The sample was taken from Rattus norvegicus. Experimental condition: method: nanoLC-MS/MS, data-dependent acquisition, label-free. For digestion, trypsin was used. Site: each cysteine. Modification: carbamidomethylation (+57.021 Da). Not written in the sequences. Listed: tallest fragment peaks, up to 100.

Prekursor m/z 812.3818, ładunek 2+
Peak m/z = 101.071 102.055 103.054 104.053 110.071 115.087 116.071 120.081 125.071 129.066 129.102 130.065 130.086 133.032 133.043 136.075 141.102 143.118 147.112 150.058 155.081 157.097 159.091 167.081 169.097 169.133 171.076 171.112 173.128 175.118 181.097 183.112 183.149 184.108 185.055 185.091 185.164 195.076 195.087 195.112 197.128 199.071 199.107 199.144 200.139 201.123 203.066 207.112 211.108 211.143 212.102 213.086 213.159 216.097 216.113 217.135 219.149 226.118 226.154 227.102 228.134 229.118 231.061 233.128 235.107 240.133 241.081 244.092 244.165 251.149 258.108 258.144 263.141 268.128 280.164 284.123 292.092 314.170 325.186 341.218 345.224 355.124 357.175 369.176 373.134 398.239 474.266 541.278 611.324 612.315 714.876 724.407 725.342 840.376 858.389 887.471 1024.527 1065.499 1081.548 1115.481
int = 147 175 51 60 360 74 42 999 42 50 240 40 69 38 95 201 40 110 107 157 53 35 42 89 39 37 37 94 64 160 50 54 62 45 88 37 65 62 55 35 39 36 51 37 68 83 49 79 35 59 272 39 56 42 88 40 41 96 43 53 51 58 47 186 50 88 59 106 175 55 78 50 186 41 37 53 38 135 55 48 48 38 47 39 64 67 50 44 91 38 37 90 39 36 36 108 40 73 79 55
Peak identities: 101.071 (imm. Q), 102.055 (a1), 104.053 (imm. M), 120.081 (imm. F), 150.058 (y1), 240.133 (b2-H2O), 258.144 (b2), 263.141 (y2), 355.124 (int(EEN-H2O)), 357.175 (int(ENI)), 369.176 (b3-H2O), 373.134 (int(EEN)), 725.342 (b6-H2O), 840.376 (b7-H2O), 858.389 (b7), 1115.481 (b9)
Assignment: EKEENIDQEFVLM
Certainty: toss-up, 60%